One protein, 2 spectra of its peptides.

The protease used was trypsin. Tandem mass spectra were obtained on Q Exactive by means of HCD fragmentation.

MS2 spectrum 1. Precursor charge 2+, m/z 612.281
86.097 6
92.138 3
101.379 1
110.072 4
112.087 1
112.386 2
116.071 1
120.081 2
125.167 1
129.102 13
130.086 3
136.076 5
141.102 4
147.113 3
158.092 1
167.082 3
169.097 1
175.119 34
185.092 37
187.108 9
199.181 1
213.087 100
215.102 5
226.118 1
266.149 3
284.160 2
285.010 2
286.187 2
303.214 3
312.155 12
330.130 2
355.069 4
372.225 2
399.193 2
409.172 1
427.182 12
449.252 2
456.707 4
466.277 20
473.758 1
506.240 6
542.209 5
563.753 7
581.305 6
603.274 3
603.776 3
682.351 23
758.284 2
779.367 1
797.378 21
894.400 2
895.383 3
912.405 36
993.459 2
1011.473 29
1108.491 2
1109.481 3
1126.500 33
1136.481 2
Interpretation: PDVDDTDYKR (prob. 0.99)
Annotation: 213.087 -> b2, 185.092 -> a2, 912.405 -> y7, 175.119 -> y1, 1126.500 -> y9, 1011.473 -> y8, 682.351 -> y5, 797.378 -> y6, 466.277 -> y3, 312.155 -> b3, 427.182 -> b4, 187.108 -> DV-CO internal, 563.753 -> y9++, 581.305 -> y4, 506.240 -> y8++, 542.209 -> b5, 215.102 -> DV internal, 136.076 -> Y immonium, 456.707 -> y7++, 603.776 -> p-H2O++ 13C, 1109.481 -> y9-NH3, 603.274 -> p-H2O++, 895.383 -> y7-NH3, 303.214 -> y2, 894.400 -> y7-H2O, 284.160 -> a3, 330.130 -> DVD internal, 1108.491 -> y9-H2O, 758.284 -> b7, 286.187 -> y2-NH3, 399.193 -> y6++, 993.459 -> y8-H2O, 449.252 -> y3-NH3, 158.092 -> y1-NH3, 779.367 -> y6-H2O, 112.087 -> R-NH3 immonium, 409.172 -> b4-H2O

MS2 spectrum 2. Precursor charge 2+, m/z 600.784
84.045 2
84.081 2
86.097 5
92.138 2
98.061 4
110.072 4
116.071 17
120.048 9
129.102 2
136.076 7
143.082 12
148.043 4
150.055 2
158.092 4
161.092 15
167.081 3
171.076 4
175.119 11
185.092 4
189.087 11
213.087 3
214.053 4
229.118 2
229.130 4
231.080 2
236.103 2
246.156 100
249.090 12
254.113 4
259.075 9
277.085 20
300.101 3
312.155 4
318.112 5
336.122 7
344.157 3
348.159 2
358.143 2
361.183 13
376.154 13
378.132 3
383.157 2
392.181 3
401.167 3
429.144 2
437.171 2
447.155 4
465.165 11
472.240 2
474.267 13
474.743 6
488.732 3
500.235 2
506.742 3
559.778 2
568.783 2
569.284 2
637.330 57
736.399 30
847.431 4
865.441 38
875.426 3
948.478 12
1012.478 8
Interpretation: STM[Oxidation]EVYLDAR (prob. 0.99)
Annotation: 246.156 -> y2, 637.330 -> y5, 865.441 -> y7, 736.399 -> y6, 277.085 -> M[Oxidation]E internal, 161.092 -> a2, 376.154 -> M[Oxidation]EV internal, 361.183 -> y3, 474.267 -> y4, 948.478 -> y8-CH4SO, 249.090 -> TM[Oxidation] internal, 175.119 -> y1, 465.165 -> b4, 189.087 -> b2, 259.075 -> M[Oxidation]E-H2O internal, 1012.478 -> y8, 136.076 -> Y immonium, 336.122 -> b3, 474.743 -> y8-CH4SO++, 318.112 -> b3-H2O, 86.097 -> L/I immonium, 447.155 -> b4-H2O, 847.431 -> y7-H2O, 158.092 -> y1-NH3, 229.130 -> y2-NH3, 171.076 -> b2-H2O, 401.167 -> b4-CH4SO, 378.132 -> TM[Oxidation]E internal, 506.742 -> y8++, 392.181 -> EVY internal, 344.157 -> y3-NH3, 84.045 -> E-H2O immonium, 231.080 -> TM[Oxidation]-H2O internal, 358.143 -> M[Oxidation]EV-H2O internal, 229.118 -> EV internal, 569.284 -> p-CH4SO++ 13C, 568.783 -> p-CH4SO++, 437.171 -> a4, 500.235 -> b5-CH4SO

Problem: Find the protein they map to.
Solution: Pyrophosphate--fructose 6-phosphate 1-phosphotransferase (pfp, L7VQ55, Thermoclostridium stercorarium).

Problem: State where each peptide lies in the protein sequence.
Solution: PDVDDTDYKR (87-96), STMEVYLDAR (167-176).

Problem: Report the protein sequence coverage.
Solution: They cover 20 of 416 residues (5%).